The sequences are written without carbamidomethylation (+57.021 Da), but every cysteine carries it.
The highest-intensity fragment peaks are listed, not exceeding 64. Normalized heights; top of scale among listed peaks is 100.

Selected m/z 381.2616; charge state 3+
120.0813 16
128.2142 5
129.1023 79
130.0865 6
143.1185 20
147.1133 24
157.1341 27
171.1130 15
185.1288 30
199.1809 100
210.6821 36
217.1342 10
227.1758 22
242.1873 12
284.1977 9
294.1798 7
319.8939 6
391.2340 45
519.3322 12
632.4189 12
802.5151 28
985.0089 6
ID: LIIAVIKPFK, probability 99%
Formula: C58H100N12O11 | Precursor error: -0.4 ppm | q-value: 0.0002 | Protein: Nitrogen regulatory protein PII (glnK, Q0KEV0) | Protein positions: 3-12 | Organism: Cupriavidus necator | Neutral mass: 1140.763 Da | Order not shown by the fragments: A4-V5
Peak assignments: F immonium = 120.0813 | y1-H2O = 129.1023 | y1-NH3 = 130.0865 | int AV-CO = 143.1185 | y1 = 147.1133 | int IA-CO = 157.1341 | int AV = 171.1130 | int IA = 185.1288 | a2 = 199.1809 | b2 = 227.1758 | int IK = 242.1873 | int IAV = 284.1977 | y2 = 294.1798 | y3 = 391.2340 | y4 = 519.3322 | y5 = 632.4189 | y7 = 802.5151

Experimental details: Sample organism: Cupriavidus necator H16. Conditions of this sample: strain: Re2058/pCB113 (derived from H16); material: promoter pull-down eluate from crude protein extract; medium: mineral salts medium with canola oil and urea; treatment: promoter DNA pull-down. Digest: trypsin. Instrument of acquisition: Q Exactive HF. Charge deconvolution was applied to those fragments whose charge was readable.